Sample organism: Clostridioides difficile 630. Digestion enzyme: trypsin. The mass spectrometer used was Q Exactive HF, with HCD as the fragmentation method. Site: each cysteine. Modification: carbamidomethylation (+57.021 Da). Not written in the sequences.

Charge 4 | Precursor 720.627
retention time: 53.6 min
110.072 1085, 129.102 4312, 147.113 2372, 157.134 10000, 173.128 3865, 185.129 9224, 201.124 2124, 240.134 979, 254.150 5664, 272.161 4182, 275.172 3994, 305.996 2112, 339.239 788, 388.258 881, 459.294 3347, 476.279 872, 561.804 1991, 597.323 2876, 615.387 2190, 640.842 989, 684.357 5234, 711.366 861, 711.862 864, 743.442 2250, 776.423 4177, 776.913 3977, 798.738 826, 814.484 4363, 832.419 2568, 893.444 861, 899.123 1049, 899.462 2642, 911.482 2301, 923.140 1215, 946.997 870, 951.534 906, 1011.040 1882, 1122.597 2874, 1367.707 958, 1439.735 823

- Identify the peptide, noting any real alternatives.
  IASLTDEEKANGVIASSAGNHAQGVALGAK
Match confidence: almost certain, 99%
Other contenders: none in contention

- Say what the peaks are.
  Imm-H (110.072), y(1)-H2O (129.102), y(1) (147.113), a(2) (157.134), b(2) (185.129), y(2)-NH3 (201.124), b(3)-H2O (254.150), b(3) (272.161), y(3) (275.172), y(4) (388.258), y(5) (459.294), y(10)(2+) (476.279), y(12)(2+) (561.804), y(13)(2+) (597.323), y(7) (615.387), y(14)(2+) (640.842), y(15)(2+) (684.357), y(16)-NH3(2+) (711.366), y(16)-NH3(2+) iso1 (711.862), y(8) (743.442), y(17)(2+) (776.423), y(25)(3+) (798.738), y(9) (814.484), y(26)(3+) (832.419), y(28)(3+) (899.123), b(19)-NH3(2+) (899.462), y(20)(2+) (911.482), y(21)(2+) (946.997), y(10) (951.534), y(22)(2+) (1011.040), y(12) (1122.597), y(15) (1367.707)

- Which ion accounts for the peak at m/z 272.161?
  For m/z 272.161, the assignment is b(3): the first 3 residues (IAS), charge 1+.

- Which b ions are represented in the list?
  b2 and b3.

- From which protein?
  L-threonine dehydratase catabolic TdcB (tdcB, Q182J9), residues 61 to 90.